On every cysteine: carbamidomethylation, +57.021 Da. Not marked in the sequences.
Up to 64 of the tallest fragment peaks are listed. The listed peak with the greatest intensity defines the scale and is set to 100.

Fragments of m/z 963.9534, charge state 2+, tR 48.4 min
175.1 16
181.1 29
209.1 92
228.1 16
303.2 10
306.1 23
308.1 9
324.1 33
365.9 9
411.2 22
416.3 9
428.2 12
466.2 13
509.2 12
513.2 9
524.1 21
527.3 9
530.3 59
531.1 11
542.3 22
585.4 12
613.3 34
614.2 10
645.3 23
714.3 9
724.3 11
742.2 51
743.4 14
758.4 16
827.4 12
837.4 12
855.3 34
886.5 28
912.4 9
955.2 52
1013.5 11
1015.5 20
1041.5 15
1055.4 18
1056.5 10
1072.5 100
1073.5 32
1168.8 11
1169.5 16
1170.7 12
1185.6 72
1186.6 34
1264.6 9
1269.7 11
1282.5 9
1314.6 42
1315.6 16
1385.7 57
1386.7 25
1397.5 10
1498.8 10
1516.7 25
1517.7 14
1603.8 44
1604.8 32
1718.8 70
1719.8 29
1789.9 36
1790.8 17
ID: HADSMAELGEQIDNLQR, probability 0.99
Mods: none
Calculated monoisotopic mass: 1925.8901 Da
Error: +1.1 ppm
Cleavages seen: 16 of 16
Taxon: Homo sapiens
Neutral mass: 1925.892 Da
Residues whose order the peaks leave open: none
Peaks accounted for: 1072.5 y_9; 209.1 b_2; 1185.6 y_10; 1718.8 y_15; 530.3 y_4; 1385.7 y_12; 955.2 precursor-H2O++; 742.2 b_7; 1603.8 y_14; 1314.6 y_11; 1789.9 y_16; 855.3 b_8; 1186.6 y_10 13C; 613.3 b_6; 324.1 b_3; 1073.5 y_9 13C; 1604.8 y_14 13C; 1719.8 y_15 13C; 181.1 a_2; 886.5 y_7; 1386.7 y_12 13C; 1516.7 y_13; 645.3 y_5; 306.1 b_3-H2O; 542.3 b_5; 411.2 b_4; 524.1 b_5-H2O; 1015.5 y_8; 1790.8 y_16 13C; 175.1 y_1; 1169.5 b_11; 758.4 y_6; 1315.6 y_11 13C; 1041.5 b_10; 1517.7 y_13 13C; 743.4 b_7 13C; 827.4 a_8; 837.4 b_8-H2O; 428.2 b_8++; 585.4 b_11++ or a_6; 724.3 b_7-H2O; 303.2 y_2; 614.2 b_6 13C; 1498.8 y_13-H2O; 1397.5 b_13; 416.3 y_3; 1282.5 b_12; 1264.6 b_12-H2O; 513.2 y_4-NH3; 912.4 b_9; 714.3 a_7

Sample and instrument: In terms of species, the sample is from Homo sapiens. Recorded for this sample: material: skeletal muscle biopsy; clinical group: healthy (no neuromuscular disorder); extract: whole tissue protein lysate, tryptic digest. The protein sample was treated with trypsin for digestion. Precursors were fragmented using HCD; instrument: Orbitrap Fusion Lumos. Low-resolution MS/MS; allow 0.5 m/z on fragment masses.